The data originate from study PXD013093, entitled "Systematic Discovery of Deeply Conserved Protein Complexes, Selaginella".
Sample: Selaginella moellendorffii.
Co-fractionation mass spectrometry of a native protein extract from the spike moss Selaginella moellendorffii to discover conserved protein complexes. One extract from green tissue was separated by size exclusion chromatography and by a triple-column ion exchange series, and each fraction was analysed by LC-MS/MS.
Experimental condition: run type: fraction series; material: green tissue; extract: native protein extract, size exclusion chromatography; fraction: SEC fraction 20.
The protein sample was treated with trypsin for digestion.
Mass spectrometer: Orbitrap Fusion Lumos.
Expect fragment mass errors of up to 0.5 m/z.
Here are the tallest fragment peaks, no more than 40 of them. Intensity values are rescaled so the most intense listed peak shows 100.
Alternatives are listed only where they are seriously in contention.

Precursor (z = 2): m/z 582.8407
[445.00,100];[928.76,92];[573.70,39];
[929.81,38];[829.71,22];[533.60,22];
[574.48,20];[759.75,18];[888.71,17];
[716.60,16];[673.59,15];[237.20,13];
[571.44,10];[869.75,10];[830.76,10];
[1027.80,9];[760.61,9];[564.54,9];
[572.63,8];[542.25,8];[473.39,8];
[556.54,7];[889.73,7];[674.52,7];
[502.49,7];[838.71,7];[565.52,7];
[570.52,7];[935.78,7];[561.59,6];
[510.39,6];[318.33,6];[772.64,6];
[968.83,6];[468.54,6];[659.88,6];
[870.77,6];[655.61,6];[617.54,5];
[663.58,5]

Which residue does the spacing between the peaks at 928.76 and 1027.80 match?
The gap equals 99.04 and corresponds to valine (V), which has a residue mass of 99.07.

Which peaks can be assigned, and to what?
y4 502.49, y5 617.54, y6 716.60, y7 829.71, y8 928.76, y9 1027.80, b2 237.20, b6 663.58, b3-18 318.33, p-18^2 573.70, y7+i 830.76, y8+i 929.81

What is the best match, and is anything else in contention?
HVVIVDDLVR
Certainty: 0.99

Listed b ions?
b2 and b6.

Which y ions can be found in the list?
y4, y5, y6, y7, y8 and y9.